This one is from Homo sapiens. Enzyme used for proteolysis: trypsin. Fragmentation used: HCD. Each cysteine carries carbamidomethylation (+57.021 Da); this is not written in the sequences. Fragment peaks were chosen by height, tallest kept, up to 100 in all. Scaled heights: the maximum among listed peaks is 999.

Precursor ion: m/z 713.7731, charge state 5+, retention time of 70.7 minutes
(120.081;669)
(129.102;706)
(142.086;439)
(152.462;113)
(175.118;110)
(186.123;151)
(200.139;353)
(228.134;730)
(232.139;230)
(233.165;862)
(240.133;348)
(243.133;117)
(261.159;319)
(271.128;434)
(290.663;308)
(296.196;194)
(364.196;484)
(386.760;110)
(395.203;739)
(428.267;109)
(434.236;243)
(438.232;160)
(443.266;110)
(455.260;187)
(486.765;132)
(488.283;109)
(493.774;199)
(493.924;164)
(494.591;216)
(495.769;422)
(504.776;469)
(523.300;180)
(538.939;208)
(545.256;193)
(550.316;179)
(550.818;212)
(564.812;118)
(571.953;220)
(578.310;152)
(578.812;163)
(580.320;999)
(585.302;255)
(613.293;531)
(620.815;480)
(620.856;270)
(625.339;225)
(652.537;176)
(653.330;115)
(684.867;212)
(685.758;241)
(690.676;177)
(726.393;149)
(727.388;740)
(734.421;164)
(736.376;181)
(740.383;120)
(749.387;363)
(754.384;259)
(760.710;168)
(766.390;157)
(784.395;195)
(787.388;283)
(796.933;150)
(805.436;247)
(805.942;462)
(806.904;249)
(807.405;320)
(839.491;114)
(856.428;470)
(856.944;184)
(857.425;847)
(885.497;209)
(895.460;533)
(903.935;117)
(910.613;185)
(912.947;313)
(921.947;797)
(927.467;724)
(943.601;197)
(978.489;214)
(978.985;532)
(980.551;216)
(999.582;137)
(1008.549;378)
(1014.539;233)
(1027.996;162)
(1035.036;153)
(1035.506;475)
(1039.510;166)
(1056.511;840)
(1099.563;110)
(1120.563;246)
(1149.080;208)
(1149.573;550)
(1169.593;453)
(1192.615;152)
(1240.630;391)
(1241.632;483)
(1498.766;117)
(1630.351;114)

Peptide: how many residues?
Length: 32 residues.

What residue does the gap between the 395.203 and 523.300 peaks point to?
Gap 128.097: lysine (K), residue mass 128.095.

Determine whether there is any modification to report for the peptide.
Yes, the peptide is modified: acetylation on the N-terminus.

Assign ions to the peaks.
[(175.118, "y1"), (232.139, "y2"), (395.203, "y3"), (523.300, "y4"), (580.320, "y5"), (290.663, "y5^2"), (727.388, "y6"), (364.196, "y6^2"), (243.133, "y6^3"), (856.428, "y7"), (927.467, "y8"), (1056.511, "y9"), (1169.593, "y10"), (585.302, "y10^2"), (1240.630, "y11"), (620.815, "y11^2"), (684.867, "y12^2"), (749.387, "y13^2"), (806.904, "y14^2"), (857.425, "y15^2"), (571.953, "y15^3"), (921.947, "y16^2"), (978.489, "y17^2"), (1035.506, "y18^2"), (690.676, "y18^3"), (1120.563, "y20^2"), (1149.080, "y21^2"), (766.390, "y21^3"), (142.086, "b1"), (271.128, "b2"), (613.293, "b5"), (895.460, "b8"), (1008.549, "b9"), (504.776, "b9^2"), (578.310, "b10^2"), (805.436, "b15^2"), (740.383, "y13-H2O^2"), (912.947, "y16-H2O^2"), (495.769, "b9-H2O^2"), (980.551, "a9"), (186.123, "internal GK"), (200.139, "internal KA"), (228.134, "internal LN"), (233.165, "internal LF-CO"), (261.159, "internal LF"), (120.081, "F immonium"), (578.812, "b10^2+i"), (805.942, "b15^2+i"), (807.405, "y14^2+i"), (1149.573, "y21^2+i"), (1241.632, "y11+i")]

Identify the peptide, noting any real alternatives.
[Acetyl]-VEADRPGKLFIGGLNLETDEKALEAEFGKYGR, probability 99%

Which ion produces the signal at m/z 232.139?
The peak at m/z 232.139 is the ion y2, which here means the last 2 residues (GR), charge 1+.